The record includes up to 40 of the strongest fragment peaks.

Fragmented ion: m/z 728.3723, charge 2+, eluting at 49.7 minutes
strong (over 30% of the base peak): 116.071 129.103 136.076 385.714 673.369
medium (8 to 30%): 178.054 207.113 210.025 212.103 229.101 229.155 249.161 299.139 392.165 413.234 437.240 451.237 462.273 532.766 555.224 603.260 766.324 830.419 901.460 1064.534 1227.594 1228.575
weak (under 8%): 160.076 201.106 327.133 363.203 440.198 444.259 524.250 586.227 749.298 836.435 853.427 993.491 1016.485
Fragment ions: 116.071 y1; 229.155 y2; 363.203 b3; 462.273 b4; 673.369 b6; 385.714 b7++; 901.460 b8; 451.237 b8++; 1064.534 b9; 532.766 b9++; 1227.594 b10; 444.259 b4-H2O; 524.250 b9-NH3++; 207.113 a2; 201.106 internal PM-CO; 212.103 internal PN; 229.101 internal PM; 299.139 internal YY-CO; 327.133 internal YY; 392.165 internal PMY; 440.198 internal PNPM; 603.260 internal PNPMY; 766.324 internal PNPMYY; 136.076 imm(Y)
Proposed sequence: SFKVPNPMYYIP
Estimated probability: 99%
Chemical formula: C71H102N14O17S
Calculated monoisotopic mass: 1454.7268 Da
Precursor error: +2.2 ppm
Matched intensity: 75%
Bond coverage: 8 of 11
Residues the ladder does not order: S1-K3, P5-N6

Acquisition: Source organism: Arabidopsis thaliana. Conditions of this sample: strain: Col-0; material: seedlings; time: 2 weeks old. Digestion: trypsin. Peptides were fragmented with HCD and the spectra were recorded on Q Exactive.